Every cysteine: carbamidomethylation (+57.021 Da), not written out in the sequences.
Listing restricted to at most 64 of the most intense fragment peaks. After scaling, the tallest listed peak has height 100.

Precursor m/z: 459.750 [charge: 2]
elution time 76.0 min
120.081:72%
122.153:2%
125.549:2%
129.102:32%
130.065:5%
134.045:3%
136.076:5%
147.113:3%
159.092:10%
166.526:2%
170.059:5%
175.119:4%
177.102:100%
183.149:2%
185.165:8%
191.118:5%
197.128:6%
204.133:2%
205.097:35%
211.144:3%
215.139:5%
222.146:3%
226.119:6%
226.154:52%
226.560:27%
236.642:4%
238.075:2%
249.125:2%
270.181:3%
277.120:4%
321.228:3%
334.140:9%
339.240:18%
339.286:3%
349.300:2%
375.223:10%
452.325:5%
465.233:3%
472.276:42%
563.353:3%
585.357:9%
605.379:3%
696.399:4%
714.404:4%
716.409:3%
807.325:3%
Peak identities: y1 134.045, y3 375.223, y4 472.276, y4(2+) 236.642, y5 585.357, y6 714.404, b2 205.097, b3 334.140, y6-H2O 696.399, a2 177.102, internal LP-CO 183.149, internal LP 211.144, internal PK 226.154, internal FE-CO 249.125, internal FE 277.120, internal LPK 339.240, internal LPKL 452.325, Imm-F 120.081
Assignment: GFELPKLD
Estimated probability: 80%
Not ruled out: GFELPKID (confidence 15%)
The I/L forms fit the peaks equally well.
Precursor neutral mass: 917.485 Da

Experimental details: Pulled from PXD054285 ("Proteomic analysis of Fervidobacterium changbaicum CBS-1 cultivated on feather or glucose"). Taxon: Fervidobacterium changbaicum. Recorded for this sample: strain: CBS-1; genome: CP026721. Protease for the digest: trypsin. The experiment used Orbitrap Exploris 480 as its mass spectrometer.